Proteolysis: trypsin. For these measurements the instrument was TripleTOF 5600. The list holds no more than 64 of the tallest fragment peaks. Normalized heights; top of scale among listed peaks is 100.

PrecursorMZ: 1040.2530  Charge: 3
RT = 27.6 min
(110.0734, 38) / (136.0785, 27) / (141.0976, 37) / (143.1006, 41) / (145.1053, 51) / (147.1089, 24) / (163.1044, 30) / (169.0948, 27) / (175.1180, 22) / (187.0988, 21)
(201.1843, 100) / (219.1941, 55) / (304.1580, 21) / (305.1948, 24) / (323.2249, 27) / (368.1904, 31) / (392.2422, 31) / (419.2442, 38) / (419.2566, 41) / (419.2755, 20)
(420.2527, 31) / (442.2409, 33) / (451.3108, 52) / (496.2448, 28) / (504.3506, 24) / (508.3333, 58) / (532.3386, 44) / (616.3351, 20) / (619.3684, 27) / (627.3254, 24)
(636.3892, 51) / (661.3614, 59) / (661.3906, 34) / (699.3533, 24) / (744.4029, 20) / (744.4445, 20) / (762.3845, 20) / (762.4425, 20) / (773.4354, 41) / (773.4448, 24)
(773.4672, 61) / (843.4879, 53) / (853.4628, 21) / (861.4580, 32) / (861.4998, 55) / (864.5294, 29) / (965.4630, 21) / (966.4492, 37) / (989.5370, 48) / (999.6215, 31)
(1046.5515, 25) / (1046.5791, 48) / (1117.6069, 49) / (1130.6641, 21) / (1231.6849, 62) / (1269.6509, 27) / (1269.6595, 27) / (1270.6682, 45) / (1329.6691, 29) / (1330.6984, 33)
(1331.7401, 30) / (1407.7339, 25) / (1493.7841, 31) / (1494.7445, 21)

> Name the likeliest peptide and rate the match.
(itraq8)-NIETVQGANVYPAAQQMLIHQGK(itraq8), 0.99

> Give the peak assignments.
110.0734 H immonium, 136.0785 Y immonium, 368.1904 internal-PAAQ, 419.2566 b1+, 451.3108 y1+, 504.3506 a2+, 508.3333 y2+, 532.3386 b2+, 619.3684 y3-NH3+, 636.3892 y3+, 661.3906 b3+, 762.4425 b4+, 773.4672 y4+, 843.4879 b5-H2O+, 861.4998 b5+, 999.6215 y6+, 1046.5791 b7+, 1117.6069 b8+, 1130.6641 y7+, 1493.7841 b11+

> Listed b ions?
b1, b2, b3, b4, b5, b7, b8 and b11.